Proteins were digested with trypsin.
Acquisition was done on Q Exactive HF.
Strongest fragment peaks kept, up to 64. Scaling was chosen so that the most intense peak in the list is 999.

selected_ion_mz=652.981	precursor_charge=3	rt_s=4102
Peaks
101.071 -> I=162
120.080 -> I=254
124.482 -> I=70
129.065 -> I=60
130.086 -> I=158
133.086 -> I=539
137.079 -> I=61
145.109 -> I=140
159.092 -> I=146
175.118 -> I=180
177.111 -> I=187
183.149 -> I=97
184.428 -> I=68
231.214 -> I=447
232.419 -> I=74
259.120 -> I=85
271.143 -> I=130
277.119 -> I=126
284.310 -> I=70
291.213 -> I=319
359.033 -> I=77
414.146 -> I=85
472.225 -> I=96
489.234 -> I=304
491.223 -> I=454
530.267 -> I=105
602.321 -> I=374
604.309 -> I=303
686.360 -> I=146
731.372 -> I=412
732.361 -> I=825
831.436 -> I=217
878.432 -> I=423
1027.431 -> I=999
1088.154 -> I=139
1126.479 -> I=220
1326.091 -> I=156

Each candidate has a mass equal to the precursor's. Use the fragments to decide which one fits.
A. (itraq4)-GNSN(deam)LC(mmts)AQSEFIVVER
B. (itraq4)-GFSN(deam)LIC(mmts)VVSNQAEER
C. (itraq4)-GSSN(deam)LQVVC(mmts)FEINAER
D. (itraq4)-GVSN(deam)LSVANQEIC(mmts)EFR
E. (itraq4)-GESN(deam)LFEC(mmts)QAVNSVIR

Candidate C.

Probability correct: 95%
Peak labels:
ion	m/z
imm Q	101.071
imm F	120.080
tag ion	145.109
y1	175.118
internal-FE	277.119
y4	489.234
b4	491.223
y5	602.321
b5	604.309
y6	731.372
b6	732.361
b7	831.436
y7	878.432
y8	1027.431